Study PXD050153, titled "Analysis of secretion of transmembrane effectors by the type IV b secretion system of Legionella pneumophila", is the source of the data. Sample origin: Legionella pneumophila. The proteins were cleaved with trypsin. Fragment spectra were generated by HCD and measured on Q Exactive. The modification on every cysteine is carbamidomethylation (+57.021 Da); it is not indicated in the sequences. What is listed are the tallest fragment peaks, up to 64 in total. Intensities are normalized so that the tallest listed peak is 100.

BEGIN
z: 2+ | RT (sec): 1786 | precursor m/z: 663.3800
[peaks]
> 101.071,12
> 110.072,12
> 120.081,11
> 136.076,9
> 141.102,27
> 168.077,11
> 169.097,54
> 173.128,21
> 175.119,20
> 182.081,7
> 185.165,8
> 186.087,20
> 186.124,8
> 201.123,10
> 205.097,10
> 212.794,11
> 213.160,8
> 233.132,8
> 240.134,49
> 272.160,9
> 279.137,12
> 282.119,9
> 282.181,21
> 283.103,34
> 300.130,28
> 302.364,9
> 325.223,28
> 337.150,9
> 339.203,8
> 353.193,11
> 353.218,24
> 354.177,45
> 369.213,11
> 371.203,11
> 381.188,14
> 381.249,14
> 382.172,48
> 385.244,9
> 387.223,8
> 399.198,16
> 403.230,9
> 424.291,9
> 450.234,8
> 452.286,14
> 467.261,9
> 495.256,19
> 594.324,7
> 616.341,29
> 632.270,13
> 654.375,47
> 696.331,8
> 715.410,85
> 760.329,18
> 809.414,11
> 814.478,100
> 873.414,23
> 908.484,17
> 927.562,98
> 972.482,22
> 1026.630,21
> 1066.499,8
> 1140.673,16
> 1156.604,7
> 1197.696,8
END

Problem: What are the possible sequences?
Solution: QGNVLVVNVVER (confidence 99%)

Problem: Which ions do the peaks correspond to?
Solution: 814.478 -> y7, 927.562 -> y8, 715.410 -> y6, 382.172 -> b4-NH3, 654.375 -> parent-H2O 2+, 283.103 -> b3-NH3, 616.341 -> y5, 300.130 -> b3, 1026.630 -> y9, 175.119 -> y1, 186.087 -> b2, 495.256 -> b5-NH3, 1140.673 -> y10, 399.198 -> b4, 381.188 -> b4-H2O, 101.071 -> a1, 168.077 -> b2-H2O, 371.203 -> a4, 282.119 -> b3-H2O, 403.230 -> y3, 185.165 -> VL-CO internal, 213.160 -> VL internal, 1197.696 -> y11, 594.324 -> b6-NH3

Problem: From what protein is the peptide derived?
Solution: Outer membrane protein assembly factor BamA (bamA, A0A2S6F625), residues 102 to 113; the same sequence is also encoded elsewhere (other genes: 1).

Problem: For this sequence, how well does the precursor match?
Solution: The expected m/z is 663.3804, making the error -0.6 ppm.

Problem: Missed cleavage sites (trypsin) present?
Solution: No missed sites.